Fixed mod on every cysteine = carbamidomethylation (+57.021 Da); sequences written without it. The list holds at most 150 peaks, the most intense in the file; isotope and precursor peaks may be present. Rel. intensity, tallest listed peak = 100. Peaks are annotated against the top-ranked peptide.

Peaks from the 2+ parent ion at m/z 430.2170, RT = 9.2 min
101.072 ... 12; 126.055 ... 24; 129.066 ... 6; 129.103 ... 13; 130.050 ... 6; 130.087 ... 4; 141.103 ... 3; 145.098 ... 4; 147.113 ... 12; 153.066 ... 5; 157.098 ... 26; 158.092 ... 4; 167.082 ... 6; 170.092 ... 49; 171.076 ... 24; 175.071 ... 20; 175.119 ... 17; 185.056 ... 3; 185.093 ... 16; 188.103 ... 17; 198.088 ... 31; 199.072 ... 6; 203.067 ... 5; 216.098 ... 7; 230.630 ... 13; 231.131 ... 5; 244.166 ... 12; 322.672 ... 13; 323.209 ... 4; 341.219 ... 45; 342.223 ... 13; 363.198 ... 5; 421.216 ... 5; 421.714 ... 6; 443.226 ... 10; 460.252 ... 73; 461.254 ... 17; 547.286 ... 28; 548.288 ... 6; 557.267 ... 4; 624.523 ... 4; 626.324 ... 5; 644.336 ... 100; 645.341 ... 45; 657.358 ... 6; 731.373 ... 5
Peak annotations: y1 +R 175.119, y3 +ST 363.198, y4 +P 460.252, y4(2+) 230.630, y5 +S 547.286, y6 +P 644.336, y6(2+) 322.672, y7 +S 731.373, b2 +QS 216.098, y1-NH3 158.092, y4-NH3 443.226, y6-H2O 626.324, b2-H2O 198.088, b2-NH3 199.072, a1 101.072, a2 188.103, precursor-H2O(2+) 421.216, int SP-CO 157.098, int SP-H2O 167.082, int SP 185.093, y4(2+) iso1 231.131, y4 iso1 461.254, y5 iso1 548.288, y6 iso1 645.341
Sequence: QSPSPSTR
Confidence in the match: almost certain
Other possibilities: none found
Mods: none
Calculated monoisotopic mass: 858.4195 Da
Share of listed intensity explained: 63%
Backbone bonds with an ion: 6 of 7
Measured neutral mass: 858.419 Da
Stretches of unproven order: S6-T7

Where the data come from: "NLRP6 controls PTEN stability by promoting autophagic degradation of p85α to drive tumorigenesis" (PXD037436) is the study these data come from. Taxon: Homo sapiens. The sample was digested using trypsin. The instrument in this experiment was Q Exactive; ions were fragmented by HCD.